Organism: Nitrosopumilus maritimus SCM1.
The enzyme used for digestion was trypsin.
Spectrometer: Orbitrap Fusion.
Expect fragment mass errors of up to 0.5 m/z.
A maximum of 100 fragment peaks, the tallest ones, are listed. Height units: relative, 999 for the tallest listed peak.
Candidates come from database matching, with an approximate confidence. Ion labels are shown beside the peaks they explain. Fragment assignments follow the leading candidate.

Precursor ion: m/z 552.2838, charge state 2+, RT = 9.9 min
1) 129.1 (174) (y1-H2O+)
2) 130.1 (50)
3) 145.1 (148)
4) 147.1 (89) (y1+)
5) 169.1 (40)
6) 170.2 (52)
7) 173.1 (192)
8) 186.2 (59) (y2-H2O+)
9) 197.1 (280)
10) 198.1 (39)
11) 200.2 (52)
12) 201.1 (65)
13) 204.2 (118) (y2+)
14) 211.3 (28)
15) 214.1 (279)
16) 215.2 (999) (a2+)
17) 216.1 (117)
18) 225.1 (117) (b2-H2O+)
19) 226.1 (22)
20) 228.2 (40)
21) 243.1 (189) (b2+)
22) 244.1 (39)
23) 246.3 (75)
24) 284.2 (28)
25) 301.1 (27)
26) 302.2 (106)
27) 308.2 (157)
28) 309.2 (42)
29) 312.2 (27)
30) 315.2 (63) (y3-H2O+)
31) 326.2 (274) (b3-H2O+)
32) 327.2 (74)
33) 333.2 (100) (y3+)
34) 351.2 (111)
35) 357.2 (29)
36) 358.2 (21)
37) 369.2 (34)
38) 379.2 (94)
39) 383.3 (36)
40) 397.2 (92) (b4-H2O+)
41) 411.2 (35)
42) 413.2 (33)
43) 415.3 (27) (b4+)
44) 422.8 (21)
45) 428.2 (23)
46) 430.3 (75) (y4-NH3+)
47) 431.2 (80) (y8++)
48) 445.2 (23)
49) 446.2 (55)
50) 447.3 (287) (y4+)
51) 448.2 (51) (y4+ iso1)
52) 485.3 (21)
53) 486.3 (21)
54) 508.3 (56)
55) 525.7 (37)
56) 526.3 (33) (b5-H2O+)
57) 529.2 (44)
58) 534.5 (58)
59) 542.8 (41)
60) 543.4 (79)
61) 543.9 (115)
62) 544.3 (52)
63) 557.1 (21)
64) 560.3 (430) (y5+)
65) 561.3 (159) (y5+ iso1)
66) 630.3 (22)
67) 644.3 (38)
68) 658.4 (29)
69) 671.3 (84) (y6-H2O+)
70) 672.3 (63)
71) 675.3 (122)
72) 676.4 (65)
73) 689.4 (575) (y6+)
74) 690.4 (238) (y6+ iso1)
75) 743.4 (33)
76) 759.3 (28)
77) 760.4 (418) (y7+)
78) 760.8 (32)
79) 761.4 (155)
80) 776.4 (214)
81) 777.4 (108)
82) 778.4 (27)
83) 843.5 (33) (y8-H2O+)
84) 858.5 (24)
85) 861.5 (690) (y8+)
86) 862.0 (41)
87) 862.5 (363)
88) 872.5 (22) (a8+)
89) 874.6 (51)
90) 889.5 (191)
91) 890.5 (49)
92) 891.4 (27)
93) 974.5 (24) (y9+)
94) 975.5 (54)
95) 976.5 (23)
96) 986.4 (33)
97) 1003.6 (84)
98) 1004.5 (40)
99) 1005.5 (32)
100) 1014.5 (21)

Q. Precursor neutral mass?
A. Subtract 1.00728 from the m/z and multiply the result by 2: 1102.553 Da.

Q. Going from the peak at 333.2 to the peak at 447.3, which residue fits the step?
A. The gap comes to 114.1. The residue that fits is asparagine (N), residue mass 114.0.

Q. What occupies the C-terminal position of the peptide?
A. Residue: lysine (K).

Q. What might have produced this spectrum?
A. EITAEINEGK, 99%